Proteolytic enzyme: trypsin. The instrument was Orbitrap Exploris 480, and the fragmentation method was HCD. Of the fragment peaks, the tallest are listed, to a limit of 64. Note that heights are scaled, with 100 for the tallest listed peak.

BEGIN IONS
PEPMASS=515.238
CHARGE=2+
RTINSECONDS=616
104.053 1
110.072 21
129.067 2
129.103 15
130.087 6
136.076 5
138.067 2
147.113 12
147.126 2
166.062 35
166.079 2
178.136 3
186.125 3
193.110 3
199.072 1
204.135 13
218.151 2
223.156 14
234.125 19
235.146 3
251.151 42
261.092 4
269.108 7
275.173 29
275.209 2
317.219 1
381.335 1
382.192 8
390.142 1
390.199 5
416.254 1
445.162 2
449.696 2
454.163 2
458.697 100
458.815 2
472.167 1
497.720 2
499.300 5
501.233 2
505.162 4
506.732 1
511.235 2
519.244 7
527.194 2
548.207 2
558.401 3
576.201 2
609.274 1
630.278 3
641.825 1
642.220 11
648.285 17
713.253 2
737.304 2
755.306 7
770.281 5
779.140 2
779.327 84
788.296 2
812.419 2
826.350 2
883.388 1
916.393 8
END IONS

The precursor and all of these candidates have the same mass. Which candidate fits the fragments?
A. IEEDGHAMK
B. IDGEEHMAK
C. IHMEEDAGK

Best fit: C
Matched b and y ions: 3 for A, 4 for B and 14 for C.

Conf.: very strong
Fragment ions: y1 (147.113) | y2 (204.135) | y3 (275.173) | y4 (390.199) | y5 (519.244) | y6 (648.285) | y7 (779.327) | y8 (916.393) | y8++ (458.697) | b2 (251.151) | b3 (382.192) | b4 (511.235) | b6 (755.306) | b7 (826.350) | y1-H2O (129.103) | y1-NH3 (130.087) | y2-H2O (186.125) | y5-H2O (501.233) | y6-H2O (630.278) | y8-H2O++ (449.696) | a2 (223.156) | int. AG (129.067) | int. ME (261.092) | int. HM (269.108) | int. EEDA (445.162) | int. MEED (505.162) | int. HMEE (527.194) | imm. M (104.053) | imm. H (110.072)